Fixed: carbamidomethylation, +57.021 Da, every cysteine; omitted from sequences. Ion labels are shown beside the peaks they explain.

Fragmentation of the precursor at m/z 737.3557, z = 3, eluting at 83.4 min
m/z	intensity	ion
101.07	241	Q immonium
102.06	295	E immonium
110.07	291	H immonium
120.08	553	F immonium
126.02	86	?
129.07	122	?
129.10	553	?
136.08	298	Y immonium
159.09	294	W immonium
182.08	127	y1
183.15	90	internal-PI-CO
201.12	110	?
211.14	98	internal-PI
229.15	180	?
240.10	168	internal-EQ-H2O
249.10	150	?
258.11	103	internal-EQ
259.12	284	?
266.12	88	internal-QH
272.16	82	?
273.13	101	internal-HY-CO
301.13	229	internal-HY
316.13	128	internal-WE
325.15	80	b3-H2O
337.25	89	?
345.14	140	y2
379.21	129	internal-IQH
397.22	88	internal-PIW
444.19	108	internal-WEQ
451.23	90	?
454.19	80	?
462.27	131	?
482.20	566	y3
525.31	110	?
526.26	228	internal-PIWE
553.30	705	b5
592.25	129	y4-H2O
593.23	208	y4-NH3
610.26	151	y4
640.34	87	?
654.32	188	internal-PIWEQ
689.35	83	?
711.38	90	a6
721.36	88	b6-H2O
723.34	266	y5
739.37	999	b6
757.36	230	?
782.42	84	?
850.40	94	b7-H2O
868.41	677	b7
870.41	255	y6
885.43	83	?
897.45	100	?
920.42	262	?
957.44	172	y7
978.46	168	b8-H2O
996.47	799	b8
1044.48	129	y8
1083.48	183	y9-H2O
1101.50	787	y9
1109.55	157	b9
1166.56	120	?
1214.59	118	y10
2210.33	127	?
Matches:
- [Acetyl]-GDKPIWEQIGSSFIQHYY - almost certain
Modifications: acetylation on the N-terminus; Formula: C104H144N24O30; Matched intensity: 77%; Bond coverage: 13 of 17; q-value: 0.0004; Neutral mass: 2209.045 Da

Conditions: Sample: Mus musculus. The peptides under study were measured in the absence of a protease digestion step. The instrument in this experiment was Q Exactive.